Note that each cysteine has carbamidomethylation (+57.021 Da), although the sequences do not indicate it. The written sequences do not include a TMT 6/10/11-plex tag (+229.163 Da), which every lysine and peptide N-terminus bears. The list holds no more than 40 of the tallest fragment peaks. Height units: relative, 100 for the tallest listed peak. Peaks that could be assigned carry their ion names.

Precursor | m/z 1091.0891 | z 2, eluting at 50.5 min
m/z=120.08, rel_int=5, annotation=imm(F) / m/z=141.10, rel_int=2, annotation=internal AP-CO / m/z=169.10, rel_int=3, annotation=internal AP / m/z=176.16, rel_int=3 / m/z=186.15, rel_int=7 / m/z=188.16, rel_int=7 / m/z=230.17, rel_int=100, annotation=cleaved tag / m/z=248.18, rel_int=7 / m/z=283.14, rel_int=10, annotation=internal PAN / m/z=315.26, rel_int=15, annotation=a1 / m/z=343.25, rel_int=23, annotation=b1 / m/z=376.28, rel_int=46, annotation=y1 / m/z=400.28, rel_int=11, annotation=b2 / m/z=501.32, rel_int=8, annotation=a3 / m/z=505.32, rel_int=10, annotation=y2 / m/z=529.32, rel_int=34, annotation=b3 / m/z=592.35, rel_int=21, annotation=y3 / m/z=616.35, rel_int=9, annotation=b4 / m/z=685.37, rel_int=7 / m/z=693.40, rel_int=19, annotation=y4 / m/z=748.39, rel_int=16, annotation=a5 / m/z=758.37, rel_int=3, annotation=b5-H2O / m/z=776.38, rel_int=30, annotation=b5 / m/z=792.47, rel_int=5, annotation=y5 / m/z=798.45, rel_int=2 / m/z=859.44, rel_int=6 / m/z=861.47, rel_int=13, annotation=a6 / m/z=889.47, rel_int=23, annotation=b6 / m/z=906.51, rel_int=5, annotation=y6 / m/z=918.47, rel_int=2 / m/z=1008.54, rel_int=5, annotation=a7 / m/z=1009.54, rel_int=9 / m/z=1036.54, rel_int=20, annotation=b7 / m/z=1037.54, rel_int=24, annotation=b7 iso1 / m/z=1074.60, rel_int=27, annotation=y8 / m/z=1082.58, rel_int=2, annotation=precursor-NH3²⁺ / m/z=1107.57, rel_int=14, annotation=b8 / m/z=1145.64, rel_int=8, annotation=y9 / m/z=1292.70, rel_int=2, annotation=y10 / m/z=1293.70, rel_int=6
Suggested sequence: LGESCIFAPANVTSEK
Match probability: 99%
Competing matches: -
Modified residues: only the fixed ones
Calculated mass: 2180.1553 Da
Cleavages seen: 14 of 15
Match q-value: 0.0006
From protein: 3-hydroxyacyl-CoA dehydrogenase type-2 (Hsd17b10, O08756)
Protein's organism: Mus musculus
Order not fixed by the main ion series: P9-A10

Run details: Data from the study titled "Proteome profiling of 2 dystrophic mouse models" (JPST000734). Organism of origin: Mus musculus. Sample details: strain: C57BL/6 background; material: tibialis anterior muscle; health: mixed: healthy and Duchenne muscular dystrophy models; time: 80 weeks of age; multiplexed genotypes: wild type, mdx, mdx52 (3 mice each); fraction: IEF fraction 53. Proteins were proteolysed with trypsin. Tandem mass spectra were obtained on Q Exactive by means of HCD fragmentation.